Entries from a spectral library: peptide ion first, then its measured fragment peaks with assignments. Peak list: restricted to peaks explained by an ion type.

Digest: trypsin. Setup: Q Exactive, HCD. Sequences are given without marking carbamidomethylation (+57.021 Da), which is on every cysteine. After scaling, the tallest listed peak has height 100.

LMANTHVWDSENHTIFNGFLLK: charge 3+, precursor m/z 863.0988
209.140	19	int HV-CO
216.098	13	int NT
217.137	100	a2
237.135	26	int HV
239.114	30	int TH
242.186	15	y2-H2O
245.132	57	b2
252.109	13	int NH
260.197	77	y2
287.135	13	int ANT
319.140	26	int FNG
338.183	13	int THV
353.157	17	int NTH
373.281	28	y3
424.194	22	int ANTH
531.260	13	b5
577.371	13	y5
640.325	15	a6
668.316	23	b6
767.386	28	b7
809.855	13	b14-H2O^2
810.355	15	b14-NH3^2
838.483	31	y7
910.950	14	y15^2
951.568	24	y8
1034.471	15	b18^2
1052.615	27	y9
Probability: 99%